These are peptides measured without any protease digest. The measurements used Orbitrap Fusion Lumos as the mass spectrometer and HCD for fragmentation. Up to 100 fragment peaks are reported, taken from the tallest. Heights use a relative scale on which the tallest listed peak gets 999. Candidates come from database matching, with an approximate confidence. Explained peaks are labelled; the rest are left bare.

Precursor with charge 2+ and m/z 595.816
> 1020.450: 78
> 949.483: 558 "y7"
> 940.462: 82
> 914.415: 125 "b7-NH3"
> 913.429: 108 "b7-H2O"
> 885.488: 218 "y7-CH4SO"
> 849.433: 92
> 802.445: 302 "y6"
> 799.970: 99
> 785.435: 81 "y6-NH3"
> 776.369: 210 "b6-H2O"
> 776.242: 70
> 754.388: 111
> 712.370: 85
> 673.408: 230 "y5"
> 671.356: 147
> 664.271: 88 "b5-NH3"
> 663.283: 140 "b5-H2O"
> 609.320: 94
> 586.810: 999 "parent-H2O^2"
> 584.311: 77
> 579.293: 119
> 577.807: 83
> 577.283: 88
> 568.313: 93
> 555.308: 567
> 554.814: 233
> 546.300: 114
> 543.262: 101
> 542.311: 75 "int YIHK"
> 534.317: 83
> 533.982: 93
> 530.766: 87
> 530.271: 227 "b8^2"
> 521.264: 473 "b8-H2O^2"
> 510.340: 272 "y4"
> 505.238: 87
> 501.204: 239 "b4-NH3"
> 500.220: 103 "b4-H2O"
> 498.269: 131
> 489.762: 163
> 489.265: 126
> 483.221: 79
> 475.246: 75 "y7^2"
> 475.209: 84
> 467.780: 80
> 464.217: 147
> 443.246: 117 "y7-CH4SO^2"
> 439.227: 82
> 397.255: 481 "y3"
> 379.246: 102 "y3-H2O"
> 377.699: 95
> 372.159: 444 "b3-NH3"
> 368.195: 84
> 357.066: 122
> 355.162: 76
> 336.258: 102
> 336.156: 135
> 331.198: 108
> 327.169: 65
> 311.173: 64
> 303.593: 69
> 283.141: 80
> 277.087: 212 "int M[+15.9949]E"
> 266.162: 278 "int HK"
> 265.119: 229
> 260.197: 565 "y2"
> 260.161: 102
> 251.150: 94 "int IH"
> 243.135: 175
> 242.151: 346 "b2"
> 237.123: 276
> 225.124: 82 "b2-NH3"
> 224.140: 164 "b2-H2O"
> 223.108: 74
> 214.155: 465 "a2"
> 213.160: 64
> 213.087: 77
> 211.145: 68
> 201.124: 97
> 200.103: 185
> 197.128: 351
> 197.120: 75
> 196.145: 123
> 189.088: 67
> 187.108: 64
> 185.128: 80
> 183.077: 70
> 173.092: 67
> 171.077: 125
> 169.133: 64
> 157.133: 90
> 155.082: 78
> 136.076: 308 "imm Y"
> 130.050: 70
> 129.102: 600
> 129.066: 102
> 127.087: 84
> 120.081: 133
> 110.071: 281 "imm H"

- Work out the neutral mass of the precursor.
  Result 1189.617 Da; calc: (m/z − 1.00728) × 2.

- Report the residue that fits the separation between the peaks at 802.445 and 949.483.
  The difference is 147.038, which corresponds to methionine (M) with oxidation, residue mass 147.035.

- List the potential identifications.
  QIM[+15.9949]EYIHKI - 0.99

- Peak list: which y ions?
  y2, y3, y4, y5, y6 and y7.

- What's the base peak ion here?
  Ion: parent-H2O^2. m/z: 586.810. Corresponds to the whole peptide after loss of water.